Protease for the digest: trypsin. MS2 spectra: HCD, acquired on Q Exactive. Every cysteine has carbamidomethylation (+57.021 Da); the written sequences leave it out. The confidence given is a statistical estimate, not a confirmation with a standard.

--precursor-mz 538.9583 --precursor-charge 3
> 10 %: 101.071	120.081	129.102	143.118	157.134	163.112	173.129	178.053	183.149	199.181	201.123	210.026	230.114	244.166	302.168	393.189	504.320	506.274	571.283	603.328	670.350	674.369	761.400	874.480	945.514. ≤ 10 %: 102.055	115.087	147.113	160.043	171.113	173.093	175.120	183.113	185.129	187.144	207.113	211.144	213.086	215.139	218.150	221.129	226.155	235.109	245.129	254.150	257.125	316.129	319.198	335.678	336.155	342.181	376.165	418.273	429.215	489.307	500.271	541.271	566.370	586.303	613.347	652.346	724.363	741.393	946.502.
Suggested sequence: SLQQNVALSAPIMSR
Confidence in the match: 0.99
Alternative assignments: none found
Modifications: none
Calculated monoisotopic mass: 1613.8559 Da
Precursor mass error: -1.8 ppm
Backbone bonds with an ion: 10 of 14
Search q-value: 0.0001
Neutral mass: 1613.853 Da
Peaks accounted for: y5 at 603.328, y7 at 761.400, a2 at 173.129, y5²⁺ at 302.168, y8 at 874.480, b6 at 670.350, y3 at 393.189, y6 at 674.369, b5 at 571.283, y9 at 945.514, Q immonium at 101.071, internal PI-CO at 183.149, internal VA-CO at 143.118, b2 at 201.123, internal AL-CO at 157.134, y4 at 506.274, b2-H2O at 183.113, y1 at 175.120, internal PI at 211.144, internal PIMS at 429.215, internal AL at 185.129, b7 at 741.393, y5-NH3 at 586.303, internal QQ at 257.125, y3-NH3 at 376.165, b7-NH3 at 724.363, internal VA at 171.113, y2-NH3 at 245.129, b6-H2O at 652.346